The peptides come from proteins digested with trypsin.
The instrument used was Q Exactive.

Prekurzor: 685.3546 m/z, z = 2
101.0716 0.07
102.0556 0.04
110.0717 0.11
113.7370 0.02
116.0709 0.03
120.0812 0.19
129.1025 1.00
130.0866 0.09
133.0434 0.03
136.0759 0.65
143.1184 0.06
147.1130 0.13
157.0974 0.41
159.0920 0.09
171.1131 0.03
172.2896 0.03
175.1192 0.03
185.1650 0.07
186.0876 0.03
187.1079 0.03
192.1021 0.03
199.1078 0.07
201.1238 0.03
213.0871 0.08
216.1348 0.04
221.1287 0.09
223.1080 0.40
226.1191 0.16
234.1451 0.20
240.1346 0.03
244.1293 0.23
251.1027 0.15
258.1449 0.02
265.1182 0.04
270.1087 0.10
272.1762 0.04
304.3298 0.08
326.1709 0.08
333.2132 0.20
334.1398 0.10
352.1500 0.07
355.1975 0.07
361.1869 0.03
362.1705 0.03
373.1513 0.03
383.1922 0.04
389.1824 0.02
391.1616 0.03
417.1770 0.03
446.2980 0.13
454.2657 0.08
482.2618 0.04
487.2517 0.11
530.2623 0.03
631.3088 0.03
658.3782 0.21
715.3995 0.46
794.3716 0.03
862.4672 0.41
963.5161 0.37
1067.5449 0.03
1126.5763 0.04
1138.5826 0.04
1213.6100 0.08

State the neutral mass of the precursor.
In daltons, 1368.695, from (m/z − 1.00728) × 2.

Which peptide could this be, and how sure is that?
1. GVSYTFGPDIVSK (prob. 99%)

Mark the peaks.
120.0812 is immonium F, 129.1025 is a2+, 130.0866 is y1-NH3+, 136.0759 is immonium Y, 147.1130 is y1+, 157.0974 is b2+, 187.1079 is internal VS, 213.0871 is internal PD, 216.1348 is a3+, 223.1080 is internal SY-CO, 226.1191 is b3-H2O+, 234.1451 is y2+, 244.1293 is b3+, 251.1027 is internal SY, 265.1182 is internal YT, 270.1087 is internal GPD, 326.1709 is internal PDI, 333.2132 is y3+, 334.1398 is internal SYT-H2O, 352.1500 is internal SYT, 383.1922 is internal GPDI, 389.1824 is b4-H2O+, 417.1770 is internal FGPD, 446.2980 is y4+, 482.2618 is y9++, 658.3782 is y6+, 715.3995 is y7+, 862.4672 is y8+, 963.5161 is y9+, 1126.5763 is y10+, 1213.6100 is y11+

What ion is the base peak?
Ion: a2+. m/z: 129.1025. Corresponds to the first 2 residues (GV), charge 1+, minus CO.

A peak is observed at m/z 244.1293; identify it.
m/z 244.1293 is labelled b3+, which refers to the first 3 residues (GVS), charge 1+.

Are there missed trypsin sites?
Count: 0.